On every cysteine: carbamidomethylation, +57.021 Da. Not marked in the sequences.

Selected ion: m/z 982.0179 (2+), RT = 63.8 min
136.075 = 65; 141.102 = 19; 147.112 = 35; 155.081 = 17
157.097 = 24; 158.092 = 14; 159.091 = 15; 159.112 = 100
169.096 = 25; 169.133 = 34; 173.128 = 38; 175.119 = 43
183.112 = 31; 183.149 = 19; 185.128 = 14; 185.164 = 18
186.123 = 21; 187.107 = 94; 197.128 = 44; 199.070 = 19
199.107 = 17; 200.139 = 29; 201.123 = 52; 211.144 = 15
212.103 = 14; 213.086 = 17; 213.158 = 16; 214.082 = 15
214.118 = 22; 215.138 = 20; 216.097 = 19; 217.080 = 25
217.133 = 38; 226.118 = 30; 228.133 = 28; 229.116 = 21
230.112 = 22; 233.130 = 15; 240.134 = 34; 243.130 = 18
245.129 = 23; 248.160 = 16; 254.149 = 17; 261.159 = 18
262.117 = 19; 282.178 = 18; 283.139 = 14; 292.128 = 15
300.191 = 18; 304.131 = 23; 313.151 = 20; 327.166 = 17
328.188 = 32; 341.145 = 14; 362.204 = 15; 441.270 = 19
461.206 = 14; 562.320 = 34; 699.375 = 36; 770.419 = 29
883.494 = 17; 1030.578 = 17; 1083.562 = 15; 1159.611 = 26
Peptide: SVLSGFNVEFLAHSLNTK (99%)
Chemical formula: C89H139N23O27 | Calculated monoisotopic mass: 1962.0211 Da | Error: +0.1 ppm | Share of listed intensity explained: 30% | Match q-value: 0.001 | Neutral mass: 1962.021 Da
Ions assigned: y1 147.112 | y2 248.160 | y3 362.204 | y5 562.320 | y6 699.375 | y7 770.419 | y8 883.494 | y9 1030.578 | y10 1159.611 | b2 187.107 | b3 300.191 | b2-18 169.096 | b3-18 282.178 | a2 159.112 | internal SGF 292.128

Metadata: The enzyme used for digestion was trypsin. The data were collected using HCD fragmentation.